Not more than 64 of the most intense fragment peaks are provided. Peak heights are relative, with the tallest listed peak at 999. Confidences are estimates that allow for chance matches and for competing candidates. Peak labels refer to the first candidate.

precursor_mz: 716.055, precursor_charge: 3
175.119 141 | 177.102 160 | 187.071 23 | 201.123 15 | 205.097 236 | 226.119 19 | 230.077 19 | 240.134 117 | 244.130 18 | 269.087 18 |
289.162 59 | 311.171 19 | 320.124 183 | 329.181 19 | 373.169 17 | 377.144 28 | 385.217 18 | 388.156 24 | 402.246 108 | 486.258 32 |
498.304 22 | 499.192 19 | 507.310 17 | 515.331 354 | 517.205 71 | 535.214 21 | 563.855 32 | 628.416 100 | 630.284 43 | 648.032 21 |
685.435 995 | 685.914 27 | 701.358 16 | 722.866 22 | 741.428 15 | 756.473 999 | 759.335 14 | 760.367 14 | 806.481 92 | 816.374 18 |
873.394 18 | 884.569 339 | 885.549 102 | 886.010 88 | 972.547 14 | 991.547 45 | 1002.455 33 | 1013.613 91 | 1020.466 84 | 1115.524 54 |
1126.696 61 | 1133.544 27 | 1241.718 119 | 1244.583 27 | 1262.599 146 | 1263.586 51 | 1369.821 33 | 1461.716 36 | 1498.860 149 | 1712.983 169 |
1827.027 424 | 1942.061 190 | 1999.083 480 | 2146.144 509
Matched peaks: 175.119 -> y1, 177.102 -> a2, 205.097 -> b2, 230.077 -> int. GDG, 244.130 -> int. KD, 289.162 -> y2, 311.171 -> int. EKA-H2O, 320.124 -> b3, 329.181 -> int. EKA, 373.169 -> int. EKD, 377.144 -> b4, 385.217 -> y3-NH3, 402.246 -> y3, 486.258 -> int. IEKD, 498.304 -> y4-NH3, 507.310 -> y9++, 515.331 -> y4, 517.205 -> b6-H2O, 535.214 -> b6, 563.855 -> y10++, 628.416 -> y5, 630.284 -> b7-H2O, 685.435 -> y6, 741.428 -> y13-NH3++, 756.473 -> y7, 759.335 -> b8-H2O, 806.481 -> y14++, 884.569 -> y8, 1002.455 -> b10-H2O, 1013.613 -> y9, 1020.466 -> b10, 1126.696 -> y10, 1133.544 -> b11, 1241.718 -> y11, 1244.583 -> b12-H2O, 1262.599 -> b12, 1369.821 -> y12, 1461.716 -> b14, 1498.860 -> y13, 1712.983 -> y15, 1827.027 -> y17, 1942.061 -> y18, 1999.083 -> y19, 2146.144 -> p
Likeliest peptide: FGDGGTIEKDLEKAGIILNR
Conf.: 99%
Chemical formula: C94H156N26O31 | Calculated mass: 2145.1430 Da | Cleavages seen: 19 of 19 | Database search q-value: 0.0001 | Protein: Serine hydroxymethyltransferase (glyA, A0A060HMT8) | Protein positions: 350-369 | Species: Nitrososphaera viennensis | Measured neutral mass: 2145.143 Da | Stretches of unproven order: none

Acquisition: Derived from Nitrososphaera viennensis EN76. Recorded for this sample: strain: EN76; material: cells; treatment: copper limitation (TETA chelator); time: 13 days; extract: TRIzol protein extract. Protease for the digest: trypsin. What were the spectra measured on? Q Exactive Plus. Where isotope peaks gave a fragment's charge, it was converted to its singly charged m/z.